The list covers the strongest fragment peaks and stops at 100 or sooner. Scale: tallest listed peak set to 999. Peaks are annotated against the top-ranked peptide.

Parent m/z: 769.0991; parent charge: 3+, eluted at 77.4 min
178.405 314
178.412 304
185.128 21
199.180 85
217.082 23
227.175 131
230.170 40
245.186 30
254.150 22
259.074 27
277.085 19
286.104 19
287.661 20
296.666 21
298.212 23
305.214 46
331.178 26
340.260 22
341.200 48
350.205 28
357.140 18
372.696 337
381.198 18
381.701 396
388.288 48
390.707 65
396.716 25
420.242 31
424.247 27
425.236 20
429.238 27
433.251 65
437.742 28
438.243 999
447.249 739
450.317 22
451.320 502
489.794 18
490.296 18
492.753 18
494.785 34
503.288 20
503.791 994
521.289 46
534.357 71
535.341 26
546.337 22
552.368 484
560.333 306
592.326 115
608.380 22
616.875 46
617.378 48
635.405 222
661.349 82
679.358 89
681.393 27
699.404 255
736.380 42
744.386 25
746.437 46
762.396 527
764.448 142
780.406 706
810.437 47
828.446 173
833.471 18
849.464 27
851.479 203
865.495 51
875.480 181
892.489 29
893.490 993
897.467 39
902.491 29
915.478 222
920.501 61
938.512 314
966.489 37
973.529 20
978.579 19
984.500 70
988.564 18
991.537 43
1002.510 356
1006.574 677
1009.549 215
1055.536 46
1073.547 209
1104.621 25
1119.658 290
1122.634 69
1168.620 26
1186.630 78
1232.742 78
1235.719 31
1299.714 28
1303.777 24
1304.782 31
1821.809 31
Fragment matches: y1 451.32; y2 552.37; y3 699.40; y3++ 350.21; y4 828.45; y5 915.48; y6 1002.51; y7 1073.55; y8 1186.63; y9 1299.71; b1 420.24; b2 521.29; b3 592.33; b4 679.36; b5 780.41; b6 893.49; b7 1006.57; b8 1119.66; b9 1232.74; b10 1303.78; y2-H2O 534.36; y2-NH3 535.34; y3-CH4SO 635.41; y3-H2O 681.39; y3-H2O++ 341.20; y4-CH4SO 764.45; y4-H2O 810.44; y5-CH4SO 851.48; y5-H2O 897.47; y6-CH4SO 938.51; y6-H2O 984.50; y6-H2O++ 492.75; y7-CH4SO 1009.55; y7-H2O 1055.54; y8-CH4SO 1122.63; y8-H2O 1168.62; y9-CH4SO 1235.72; b4-H2O 661.35; b5-H2O 762.40; b6-H2O 875.48; b7-H2O 988.56; a6 865.50; a7 978.58; internal LA 185.13; internal II-CO 199.18; internal SE 217.08; internal II 227.18; internal EM[Oxidation]-H2O 259.07; internal EM[Oxidation] 277.09; internal LLA 298.21; internal IIL 340.26; tag ion 305.21; b10 13C 1304.78
Proposed peptide: [TMTpro]-DTASTIILLASSEM[Oxidation]TK[TMTpro]
Certainty: 99%
Precursor error: +0.5 ppm | Matched intensity: 60% | Bond coverage: 15 of 15 | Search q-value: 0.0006 | From protein: Maestro heat-like repeat-containing protein family member 1 (MROH1, Q8NDA8) | Protein positions: 83-98 | Taxon: Homo sapiens | Measured neutral mass: 2304.275 Da

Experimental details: The sample was obtained from Homo sapiens. Sample details: strain: HCT116; material: cell lysate; extract: soluble fraction after 48-58 °C heat gradient; multiplexed treatments: water control, O-acetyl-ADP-ribose, ADP-ribose, nicotinamide, NAD, AMP (1 mM each). The digestion used trypsin. Instrument used: Orbitrap Fusion Lumos. Fragmentation used: HCD.